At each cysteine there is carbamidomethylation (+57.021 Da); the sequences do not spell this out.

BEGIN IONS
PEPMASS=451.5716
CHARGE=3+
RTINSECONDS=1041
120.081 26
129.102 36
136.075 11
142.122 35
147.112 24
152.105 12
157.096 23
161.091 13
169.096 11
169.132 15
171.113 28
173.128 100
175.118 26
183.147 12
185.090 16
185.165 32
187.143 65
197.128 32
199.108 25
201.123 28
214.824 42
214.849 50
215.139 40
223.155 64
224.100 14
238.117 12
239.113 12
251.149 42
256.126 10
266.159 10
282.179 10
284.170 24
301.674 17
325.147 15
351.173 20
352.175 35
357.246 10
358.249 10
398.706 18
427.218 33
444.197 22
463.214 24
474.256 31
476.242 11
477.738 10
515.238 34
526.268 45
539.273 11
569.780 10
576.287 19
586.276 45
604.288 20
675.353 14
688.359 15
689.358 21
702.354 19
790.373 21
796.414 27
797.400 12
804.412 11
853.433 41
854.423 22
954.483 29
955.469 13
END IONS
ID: ITSPTGPLAACHK (0.50); else LTSPTGPLAACHK (0.50)
Annotation, assuming the first: 129.102 [y(1)-H2O] | 147.112 [y(1)] | 187.143 [a(2)] | 197.128 [b(2)-H2O] | 215.139 [b(2)] | 238.117 [internal-PTG-H2O] | 256.126 [internal-PTG] | 266.159 [y(2)-H2O] | 282.179 [internal-PLA] | 284.170 [y(2)] | 398.706 [y(7)²⁺] | 427.218 [y(8)²⁺] | 444.197 [y(3)] | 477.738 [y(9)²⁺] | 515.238 [y(4)] | 526.268 [y(10)²⁺] | 539.273 [b(6)-H2O] | 569.780 [y(11)²⁺] | 586.276 [y(5)] | 796.414 [y(7)] | 853.433 [y(8)] | 954.483 [y(9)]

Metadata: Biological source: Mus musculus. The study compares the proteome of small extracellular vesicles isolated from orthotopic prostate tumours in nude mice with those from normal prostate tissue, to find metabolic changes linked to prostate cancer. Tumours came from implanted luciferase-labelled prostate cancer cells, and tissues were harvested after four weeks. Conditions of this sample: material: prostate tissue small extracellular vesicles; extract: ultracentrifugation with iodixanol density cushion. Peptides were generated by digestion with trypsin. Setup: Q Exactive HF, HCD.